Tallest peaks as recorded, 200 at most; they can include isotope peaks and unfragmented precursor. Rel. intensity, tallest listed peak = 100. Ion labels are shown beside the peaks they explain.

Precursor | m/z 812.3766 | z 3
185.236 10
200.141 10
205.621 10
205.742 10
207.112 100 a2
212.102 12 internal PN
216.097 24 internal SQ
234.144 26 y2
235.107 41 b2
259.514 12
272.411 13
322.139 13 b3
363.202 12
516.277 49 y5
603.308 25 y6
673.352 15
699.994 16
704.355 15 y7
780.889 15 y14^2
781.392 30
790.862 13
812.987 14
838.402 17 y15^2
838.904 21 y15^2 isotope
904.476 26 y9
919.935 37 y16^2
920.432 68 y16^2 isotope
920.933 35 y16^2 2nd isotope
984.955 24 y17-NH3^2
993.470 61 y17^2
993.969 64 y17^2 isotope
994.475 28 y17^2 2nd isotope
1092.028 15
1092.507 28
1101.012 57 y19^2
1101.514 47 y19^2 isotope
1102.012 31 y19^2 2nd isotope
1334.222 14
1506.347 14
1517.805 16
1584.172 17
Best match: AYSQFYDSERHFSLTSPNASK
Chance of being right: 99%
PTMs: none | Theoretical neutral mass: 2434.1190 Da | Explained intensity: 76% | Measured neutral mass: 2434.108 Da | Stretches of unproven order: A1-Y2, S8-F12, S13-L14, P17-A19, S20-K21

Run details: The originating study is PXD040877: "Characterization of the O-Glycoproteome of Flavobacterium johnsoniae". The biological source of the sample is Flavobacterium johnsoniae UW101. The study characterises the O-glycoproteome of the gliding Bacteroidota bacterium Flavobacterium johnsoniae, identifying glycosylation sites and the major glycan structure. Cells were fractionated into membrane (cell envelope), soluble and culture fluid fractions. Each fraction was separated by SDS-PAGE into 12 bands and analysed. Recorded for this sample: strain: UW101; extract: SDS-PAGE gel bands, trypsin digest. Proteolysis: trypsin. The instrument used was Orbitrap Fusion Lumos.